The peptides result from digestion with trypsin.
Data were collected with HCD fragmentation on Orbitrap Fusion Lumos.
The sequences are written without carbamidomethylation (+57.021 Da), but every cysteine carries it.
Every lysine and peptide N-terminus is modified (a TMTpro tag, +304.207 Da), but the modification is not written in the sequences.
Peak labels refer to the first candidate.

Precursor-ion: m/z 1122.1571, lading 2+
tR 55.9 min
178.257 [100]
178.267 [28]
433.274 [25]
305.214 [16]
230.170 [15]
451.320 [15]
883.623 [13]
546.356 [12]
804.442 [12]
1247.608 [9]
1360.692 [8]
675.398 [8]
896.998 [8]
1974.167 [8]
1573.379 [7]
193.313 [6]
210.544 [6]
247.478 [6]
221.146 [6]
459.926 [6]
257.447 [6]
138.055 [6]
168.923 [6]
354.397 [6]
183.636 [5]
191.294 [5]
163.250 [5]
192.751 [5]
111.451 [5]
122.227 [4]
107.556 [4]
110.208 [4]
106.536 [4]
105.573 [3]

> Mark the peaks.
451.320 -> y1 +K, 883.623 -> y2 +K, 433.274 -> b1 +Q, 546.356 -> b2 +L, 675.398 -> b3 +E, 804.442 -> b4 +E, 1247.608 -> b8, 1360.692 -> b9 +L, 896.998 -> b10 2+ +K, 305.214 -> tag ion

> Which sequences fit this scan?
#1 QLEEAENELKK 99%

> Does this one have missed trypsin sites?
Missed cleavage count: 1; located after K10.

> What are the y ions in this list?
y1 and y2.

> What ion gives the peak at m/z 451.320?
m/z 451.320 is identified as y1, representing the last residue (K), charge 1+.

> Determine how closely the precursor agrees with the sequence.
The error is +0.3 ppm relative to the theoretical m/z of 1122.1568.